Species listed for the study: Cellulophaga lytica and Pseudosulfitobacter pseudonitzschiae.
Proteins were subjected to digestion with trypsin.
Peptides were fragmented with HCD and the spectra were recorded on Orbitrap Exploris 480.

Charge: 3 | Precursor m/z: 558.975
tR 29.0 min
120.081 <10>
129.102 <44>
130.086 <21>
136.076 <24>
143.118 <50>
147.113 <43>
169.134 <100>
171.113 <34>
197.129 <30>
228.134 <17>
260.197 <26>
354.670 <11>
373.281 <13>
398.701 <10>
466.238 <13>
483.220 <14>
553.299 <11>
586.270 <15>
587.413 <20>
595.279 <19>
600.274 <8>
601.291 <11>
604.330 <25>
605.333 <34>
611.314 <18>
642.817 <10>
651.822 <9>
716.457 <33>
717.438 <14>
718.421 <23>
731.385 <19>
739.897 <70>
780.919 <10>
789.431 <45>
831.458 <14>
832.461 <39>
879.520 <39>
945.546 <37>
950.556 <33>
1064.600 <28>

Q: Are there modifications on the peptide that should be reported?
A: No, none to report.

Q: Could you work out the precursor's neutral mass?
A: (m/z − 1.00728) × 3 = 1673.903 Da.

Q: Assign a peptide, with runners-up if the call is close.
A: PVGNDKNAYETLLIK
Match confidence: confident

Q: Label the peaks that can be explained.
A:
129.102,y1-H2O
130.086,y1-NH3
136.076,immonium Y
147.113,y1
169.134,a2
197.129,b2
260.197,y2
354.670,b7-NH3^2
373.281,y3
398.701,b8^2
483.220,b5
553.299,parent-NH3^3
586.270,b11-H2O^2
587.413,y5
595.279,b11^2
611.314,b6
642.817,b12-H2O^2
651.822,b12^2
716.457,y6
731.385,y13-NH3^2
739.897,y13^2
780.919,y14-NH3^2
789.431,y14^2
879.520,y7
950.556,y8
1064.600,y9

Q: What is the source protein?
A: Uncharacterized protein (Celly_2764, F0RB04, Cellulophaga lytica), residues 79 to 93.

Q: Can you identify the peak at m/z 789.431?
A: The peak at m/z 789.431 belongs to y14^2, i.e. the last 14 residues (VGNDKNAYETLLIK), charge 2+.

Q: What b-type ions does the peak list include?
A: b2, b5, b6, b8, b11 and b12.

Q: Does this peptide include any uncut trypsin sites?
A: The sequence shows 1: after K6.